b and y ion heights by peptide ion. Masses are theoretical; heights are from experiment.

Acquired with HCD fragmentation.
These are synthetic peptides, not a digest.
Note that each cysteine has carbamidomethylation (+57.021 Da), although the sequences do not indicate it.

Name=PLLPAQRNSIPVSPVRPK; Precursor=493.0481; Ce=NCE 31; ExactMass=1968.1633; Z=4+
m/z=147.113, I=9 = y1
m/z=211.144, I=60 = b2
m/z=244.166, I=4 = y2
m/z=298.698, I=51 = y5++
m/z=324.228, I=33 = b3
m/z=342.214, I=23 = y6++
m/z=400.267, I=6 = y3
m/z=421.281, I=2 = b4
m/z=440.274, I=23 = y8++
m/z=445.764, I=6 = b8++
m/z=489.280, I=100 = b9++
m/z=499.335, I=17 = y4
m/z=545.822, I=68 = b10++
m/z=549.321, I=2 = y15+++
m/z=587.016, I=3 = y16+++
m/z=594.348, I=11 = b11++
m/z=596.388, I=93 = y5
m/z=643.883, I=4 = b12++
m/z=683.420, I=77 = y6
m/z=739.434, I=7 = y13++
m/z=782.488, I=10 = y7
m/z=823.478, I=4 = y15++
m/z=863.510, I=1 = b16++
m/z=879.541, I=18 = y8
m/z=936.562, I=1 = y17++
m/z=977.553, I=7 = b9
m/z=1090.637, I=5 = b10

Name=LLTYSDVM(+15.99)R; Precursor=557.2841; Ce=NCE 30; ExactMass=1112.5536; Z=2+
m/z=175.119, I=4 = y1
m/z=227.175, I=54 = b2
m/z=322.154, I=2 = y2
m/z=328.223, I=16 = b3
m/z=393.676, I=4 = y6++
m/z=421.223, I=10 = y3
m/z=444.200, I=4 = y7++
m/z=500.742, I=1 = y8++
m/z=536.250, I=10 = y4
m/z=623.282, I=55 = y5
m/z=786.345, I=38 = y6
m/z=887.393, I=100 = y7
m/z=1000.477, I=8 = y8

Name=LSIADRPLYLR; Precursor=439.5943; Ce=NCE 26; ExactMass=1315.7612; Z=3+
m/z=175.119, I=3 = y1
m/z=201.123, I=11 = b2
m/z=409.256, I=8 = y6++
m/z=466.769, I=7 = y7++
m/z=502.288, I=48 = y8++
m/z=558.830, I=81 = y9++
m/z=602.346, I=100 = y10++
m/z=661.403, I=3 = y5

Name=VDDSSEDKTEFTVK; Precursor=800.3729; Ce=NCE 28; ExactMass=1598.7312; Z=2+
m/z=147.113, I=41 = y1
m/z=215.103, I=21 = b2
m/z=246.181, I=25 = y2
m/z=330.130, I=18 = b3
m/z=347.229, I=19 = y3
m/z=417.162, I=9 = b4
m/z=484.258, I=2 = y8++
m/z=494.297, I=24 = y4
m/z=592.296, I=14 = y10++
m/z=623.340, I=10 = y5
m/z=633.236, I=5 = b6
m/z=635.812, I=63 = y11++
m/z=677.786, I=3 = b12++
m/z=693.325, I=100 = y12++
m/z=724.388, I=26 = y6
m/z=748.263, I=12 = b7
m/z=750.839, I=68 = y13++
m/z=852.483, I=27 = y7
m/z=876.358, I=3 = b8
m/z=967.509, I=28 = y8
m/z=977.406, I=5 = b9
m/z=1096.552, I=19 = y9
m/z=1106.448, I=16 = b10
m/z=1183.584, I=26 = y10
m/z=1253.517, I=13 = b11
m/z=1270.616, I=13 = y11
m/z=1354.564, I=15 = b12
m/z=1385.643, I=14 = y12
m/z=1453.633, I=8 = b13
m/z=1500.670, I=6 = y13

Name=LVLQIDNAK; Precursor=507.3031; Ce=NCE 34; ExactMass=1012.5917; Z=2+
m/z=147.113, I=7 = y1
m/z=213.160, I=75 = b2
m/z=218.150, I=8 = y2
m/z=326.244, I=5 = b3
m/z=332.193, I=26 = y3
m/z=344.685, I=3 = y6++
m/z=401.227, I=5 = y7++
m/z=447.220, I=34 = y4
m/z=454.302, I=3 = b4
m/z=560.304, I=63 = y5
m/z=688.362, I=36 = y6
m/z=801.446, I=100 = y7
m/z=900.515, I=11 = y8

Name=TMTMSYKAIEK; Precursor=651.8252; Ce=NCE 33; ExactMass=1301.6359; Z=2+
m/z=147.113, I=35 = y1
m/z=233.095, I=100 = b2
m/z=276.155, I=24 = y2
m/z=334.143, I=47 = b3
m/z=389.239, I=9 = y3
m/z=419.737, I=8 = y7++
m/z=460.277, I=30 = y4
m/z=465.184, I=8 = b4
m/z=485.257, I=13 = y8++
m/z=535.781, I=53 = y9++
m/z=552.216, I=2 = b5
m/z=588.372, I=20 = y5
m/z=601.301, I=24 = y10++
m/z=715.279, I=1 = b6
m/z=751.435, I=26 = y6
m/z=838.467, I=76 = y7
m/z=843.374, I=1 = b7
m/z=914.411, I=10 = b8
m/z=969.507, I=38 = y8
m/z=1027.495, I=6 = b9
m/z=1070.555, I=83 = y9
m/z=1156.538, I=4 = b10
m/z=1201.596, I=3 = y10

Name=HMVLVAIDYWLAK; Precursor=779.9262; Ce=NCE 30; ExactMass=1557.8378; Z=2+
m/z=147.113, I=22 = y1
m/z=218.150, I=25 = y2
m/z=269.107, I=100 = b2
m/z=331.234, I=19 = y3
m/z=368.175, I=42 = b3
m/z=481.259, I=38 = b4
m/z=517.313, I=7 = y4
m/z=580.328, I=23 = b5
m/z=651.365, I=8 = b6
m/z=680.377, I=23 = y5
m/z=795.404, I=7 = y6
m/z=879.476, I=37 = b8
m/z=979.525, I=24 = y8
m/z=1042.539, I=21 = b9
m/z=1078.593, I=18 = y9
m/z=1191.677, I=22 = y10
m/z=1290.746, I=28 = y11

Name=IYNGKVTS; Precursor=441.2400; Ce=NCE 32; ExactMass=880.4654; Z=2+
m/z=106.050, I=18 = y1
m/z=207.098, I=19 = y2
m/z=277.155, I=37 = b2
m/z=306.166, I=4 = y3
m/z=391.198, I=5 = b3
m/z=434.261, I=24 = y4
m/z=491.282, I=48 = y5
m/z=605.325, I=100 = y6
m/z=675.382, I=7 = b6
m/z=768.389, I=64 = y7
m/z=776.430, I=6 = b7

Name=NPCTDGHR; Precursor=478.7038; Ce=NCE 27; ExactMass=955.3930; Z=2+
m/z=175.119, I=7 = y1
m/z=212.103, I=5 = b2
m/z=312.178, I=1 = y2
m/z=369.199, I=13 = y3
m/z=372.134, I=3 = b3
m/z=373.156, I=20 = y6++
m/z=421.682, I=100 = y7++
m/z=484.226, I=10 = y4
m/z=585.274, I=30 = y5
m/z=745.305, I=23 = y6
m/z=842.357, I=2 = y7

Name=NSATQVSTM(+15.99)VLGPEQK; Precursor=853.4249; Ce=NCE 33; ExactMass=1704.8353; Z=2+
m/z=147.113, I=5 = y1
m/z=202.082, I=50 = b2
m/z=273.119, I=35 = b3
m/z=275.171, I=15 = y2
m/z=374.167, I=20 = b4
m/z=404.214, I=1 = y3
m/z=501.267, I=44 = y4
m/z=502.226, I=7 = b5
m/z=558.288, I=100 = y5
m/z=601.294, I=12 = b6
m/z=671.372, I=39 = y6
m/z=688.326, I=1 = b7
m/z=770.441, I=15 = y7
m/z=789.374, I=3 = b8
m/z=917.476, I=8 = y8
m/z=936.409, I=2 = b9
m/z=1018.524, I=12 = y9
m/z=1035.478, I=2 = b10
m/z=1105.556, I=55 = y10
m/z=1204.624, I=24 = y11
m/z=1332.683, I=7 = y12
m/z=1433.730, I=9 = y13
m/z=1504.768, I=2 = y14

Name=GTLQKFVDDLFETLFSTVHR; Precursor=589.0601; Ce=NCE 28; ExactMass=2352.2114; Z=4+
m/z=159.076, I=18 = b2
m/z=175.119, I=20 = y1
m/z=300.167, I=12 = y5++
m/z=312.178, I=19 = y2
m/z=373.701, I=15 = y6++
m/z=400.219, I=4 = b4
m/z=411.246, I=11 = y3
m/z=412.884, I=12 = y10+++
m/z=430.243, I=15 = y7++
m/z=480.767, I=43 = y8++
m/z=502.756, I=13 = b9++
m/z=512.294, I=29 = y4
m/z=528.314, I=5 = b5
m/z=545.288, I=56 = y9++
m/z=599.326, I=81 = y5
m/z=618.822, I=88 = y10++
m/z=652.007, I=6 = y16+++
m/z=675.382, I=35 = b6
m/z=732.388, I=25 = y18+++
m/z=732.878, I=16 = y12++
m/z=746.394, I=100 = y6
m/z=774.451, I=11 = b7
m/z=790.391, I=42 = y13++
m/z=859.478, I=18 = y7
m/z=913.460, I=6 = y15++
m/z=960.526, I=27 = y8
m/z=977.507, I=6 = y16++
m/z=1004.505, I=36 = b9
m/z=1089.569, I=12 = y9
m/z=1117.589, I=20 = b10
m/z=1236.637, I=4 = y10

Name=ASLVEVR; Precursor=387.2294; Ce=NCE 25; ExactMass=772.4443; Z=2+
m/z=159.076, I=19 = b2
m/z=175.119, I=5 = y1
m/z=251.653, I=3 = y4++
m/z=272.160, I=8 = b3
m/z=274.187, I=22 = y2
m/z=308.195, I=14 = y5++
m/z=351.711, I=3 = y6++
m/z=371.229, I=1 = b4
m/z=403.230, I=58 = y3
m/z=502.298, I=100 = y4
m/z=615.382, I=63 = y5
m/z=702.414, I=22 = y6

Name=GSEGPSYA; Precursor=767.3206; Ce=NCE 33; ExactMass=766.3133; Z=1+
m/z=145.061, I=14 = b2
m/z=253.118, I=51 = y2
m/z=274.103, I=16 = b3
m/z=331.125, I=13 = b4
m/z=340.150, I=11 = y3
m/z=428.178, I=6 = b5
m/z=437.203, I=100 = y4
m/z=494.225, I=33 = y5
m/z=515.210, I=9 = b6
m/z=678.273, I=16 = b7

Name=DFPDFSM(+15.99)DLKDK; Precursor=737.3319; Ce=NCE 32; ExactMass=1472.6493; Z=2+
m/z=147.113, I=6 = y1
m/z=262.140, I=16 = y2
m/z=263.103, I=9 = b2
m/z=360.155, I=8 = b3
m/z=390.235, I=7 = y3
m/z=426.710, I=1 = y7++
m/z=475.182, I=2 = b4
m/z=500.244, I=7 = y8++
m/z=503.319, I=11 = y4
m/z=557.758, I=5 = y9++
m/z=606.284, I=100 = y10++
m/z=618.346, I=6 = y5
m/z=679.818, I=6 = y11++
m/z=765.381, I=4 = y6
m/z=852.413, I=14 = y7
m/z=999.482, I=20 = y8
m/z=1114.509, I=18 = y9
m/z=1211.561, I=25 = y10